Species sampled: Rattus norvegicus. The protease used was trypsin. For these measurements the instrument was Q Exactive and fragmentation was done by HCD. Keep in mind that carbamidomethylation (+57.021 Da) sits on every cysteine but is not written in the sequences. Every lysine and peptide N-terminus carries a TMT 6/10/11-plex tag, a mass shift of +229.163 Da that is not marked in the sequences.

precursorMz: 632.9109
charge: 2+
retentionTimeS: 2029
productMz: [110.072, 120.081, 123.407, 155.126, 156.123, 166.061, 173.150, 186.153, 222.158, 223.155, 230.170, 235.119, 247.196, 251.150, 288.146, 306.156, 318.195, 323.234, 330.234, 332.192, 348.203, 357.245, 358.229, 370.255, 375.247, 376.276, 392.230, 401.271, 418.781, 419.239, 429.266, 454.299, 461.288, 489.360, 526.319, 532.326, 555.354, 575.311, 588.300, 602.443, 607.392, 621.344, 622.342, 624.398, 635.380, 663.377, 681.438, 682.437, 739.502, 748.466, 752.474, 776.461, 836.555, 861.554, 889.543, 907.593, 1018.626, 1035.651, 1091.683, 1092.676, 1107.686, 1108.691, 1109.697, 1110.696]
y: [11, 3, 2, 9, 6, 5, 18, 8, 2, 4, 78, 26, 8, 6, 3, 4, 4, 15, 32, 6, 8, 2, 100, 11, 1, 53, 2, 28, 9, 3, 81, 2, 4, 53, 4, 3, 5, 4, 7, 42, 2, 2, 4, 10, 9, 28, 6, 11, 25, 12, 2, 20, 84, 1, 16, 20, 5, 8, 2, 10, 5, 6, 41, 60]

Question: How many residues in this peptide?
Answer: It contains 7 residues.

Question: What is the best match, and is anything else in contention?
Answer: QAPHLLK 0.99

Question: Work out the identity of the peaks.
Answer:
358.229,b1
836.555,y5
429.266,b2
230.170,intact tag
376.276,y1
489.360,y2
602.443,y3
330.234,a1
401.271,a2
663.377,b4
235.119,internal PH
739.502,y4
907.593,y6
776.461,b5
889.543,b6
748.466,a5
110.072,immonium H
370.255,y4++
624.398,prec-NH3++
635.380,a4
418.781,y5++
348.203,internal PHL
251.150,internal HL
332.192,b4++
526.319,b3
306.156,internal APH
461.288,internal PHLL
223.155,internal HL-CO
419.239,internal APHL
454.299,y6++
861.554,a6

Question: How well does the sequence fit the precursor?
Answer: Theoretical m/z 632.9107; mass error +0.3 ppm.